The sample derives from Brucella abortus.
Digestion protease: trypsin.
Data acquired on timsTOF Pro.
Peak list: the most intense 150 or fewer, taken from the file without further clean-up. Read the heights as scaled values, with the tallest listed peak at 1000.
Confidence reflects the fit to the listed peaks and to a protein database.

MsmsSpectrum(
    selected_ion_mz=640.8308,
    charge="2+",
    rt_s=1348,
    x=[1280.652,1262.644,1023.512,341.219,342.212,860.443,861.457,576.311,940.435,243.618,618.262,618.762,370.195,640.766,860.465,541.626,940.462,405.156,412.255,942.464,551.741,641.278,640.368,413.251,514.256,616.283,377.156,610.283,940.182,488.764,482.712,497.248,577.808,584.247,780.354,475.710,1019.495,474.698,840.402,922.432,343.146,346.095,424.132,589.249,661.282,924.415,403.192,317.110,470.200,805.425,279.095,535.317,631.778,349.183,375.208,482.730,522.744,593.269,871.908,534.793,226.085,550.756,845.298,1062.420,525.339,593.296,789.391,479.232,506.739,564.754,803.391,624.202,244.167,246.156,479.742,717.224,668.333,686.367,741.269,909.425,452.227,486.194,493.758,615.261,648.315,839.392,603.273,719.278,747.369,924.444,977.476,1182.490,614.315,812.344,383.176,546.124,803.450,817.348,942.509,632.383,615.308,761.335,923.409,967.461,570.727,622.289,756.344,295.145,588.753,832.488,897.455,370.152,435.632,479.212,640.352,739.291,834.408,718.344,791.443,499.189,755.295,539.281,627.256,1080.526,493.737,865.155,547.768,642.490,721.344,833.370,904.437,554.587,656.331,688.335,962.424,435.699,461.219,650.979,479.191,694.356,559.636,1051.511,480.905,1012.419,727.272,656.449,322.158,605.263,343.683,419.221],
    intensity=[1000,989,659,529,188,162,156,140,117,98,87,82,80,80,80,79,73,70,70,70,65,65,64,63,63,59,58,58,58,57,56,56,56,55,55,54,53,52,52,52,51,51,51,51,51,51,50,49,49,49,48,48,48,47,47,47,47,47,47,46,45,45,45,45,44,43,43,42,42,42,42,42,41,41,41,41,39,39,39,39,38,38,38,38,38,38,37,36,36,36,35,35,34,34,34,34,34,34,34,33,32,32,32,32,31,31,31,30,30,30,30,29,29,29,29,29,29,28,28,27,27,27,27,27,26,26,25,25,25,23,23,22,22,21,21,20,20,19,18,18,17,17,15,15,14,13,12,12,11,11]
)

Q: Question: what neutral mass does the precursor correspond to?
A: 1279.647 Da [(m/z − 1.00728) × 2].

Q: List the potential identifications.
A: {"EKYGYDLAPPK": "99%"}

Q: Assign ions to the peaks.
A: 1280.652 prec+, 1023.512 y9+, 341.219 y3+, 860.443 y8+, 576.311 y10++, 940.435 b8+, 412.255 y4+, 1019.495 b9-H2O+, 922.432 b8-H2O+, 403.192 b3-H2O+, 525.339 y5+, 244.167 y2+, 923.409 b8-NH3+, 370.152 b6-NH3++, 739.291 b6-NH3+

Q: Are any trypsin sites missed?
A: Yes, 1: after K2.

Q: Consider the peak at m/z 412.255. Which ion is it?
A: The ion at m/z 412.255 is y4+, corresponding to the last 4 residues (APPK), charge 1+.

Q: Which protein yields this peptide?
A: Sugar ABC transporter, periplasmic sugar-binding protein (BruAb1_0230, Q57FE7), residues 167 to 177.